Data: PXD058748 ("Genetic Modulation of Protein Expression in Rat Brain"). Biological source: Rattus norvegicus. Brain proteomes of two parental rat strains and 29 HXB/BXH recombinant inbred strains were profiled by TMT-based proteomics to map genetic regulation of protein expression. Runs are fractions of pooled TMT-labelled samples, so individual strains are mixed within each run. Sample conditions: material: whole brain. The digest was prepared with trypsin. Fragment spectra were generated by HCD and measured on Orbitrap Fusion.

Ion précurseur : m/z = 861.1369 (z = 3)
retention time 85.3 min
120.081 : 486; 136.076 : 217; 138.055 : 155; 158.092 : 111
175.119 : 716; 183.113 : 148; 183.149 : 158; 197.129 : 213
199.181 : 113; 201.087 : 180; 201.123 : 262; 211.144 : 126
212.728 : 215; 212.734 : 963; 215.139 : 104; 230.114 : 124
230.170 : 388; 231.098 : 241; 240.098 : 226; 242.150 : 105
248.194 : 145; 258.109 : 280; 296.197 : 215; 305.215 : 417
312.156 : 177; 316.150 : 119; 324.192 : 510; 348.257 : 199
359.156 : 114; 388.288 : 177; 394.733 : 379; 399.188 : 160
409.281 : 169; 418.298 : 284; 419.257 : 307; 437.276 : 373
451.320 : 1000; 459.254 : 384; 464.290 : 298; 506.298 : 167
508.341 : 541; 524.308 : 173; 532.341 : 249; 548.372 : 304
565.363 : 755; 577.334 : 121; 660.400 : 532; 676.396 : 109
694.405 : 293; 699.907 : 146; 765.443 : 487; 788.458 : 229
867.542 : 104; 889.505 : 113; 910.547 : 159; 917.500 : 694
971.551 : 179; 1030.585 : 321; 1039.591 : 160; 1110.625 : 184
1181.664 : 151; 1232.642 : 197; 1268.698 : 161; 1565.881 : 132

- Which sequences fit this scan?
  [TMTpro]-NLQQEISDLTEQIAEGGK[TMTpro]
Assignment confidence: 99%

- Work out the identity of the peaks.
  {"int(AEG-H2O)": 240.098, "int(AEG)": 258.109, "whole tag": 305.215, "int(ISD)": 316.150, "int(TEQ)": 359.156, "b1": 419.257, "y1": 451.320, "y2": 508.341, "b2": 532.341, "y3": 565.363, "b3": 660.400, "y4-H2O": 676.396, "y4": 694.405, "y5": 765.443, "b4": 788.458, "a5": 889.505, "b5": 917.500, "b6": 1030.585, "b8": 1232.642}

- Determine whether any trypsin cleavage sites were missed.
  None.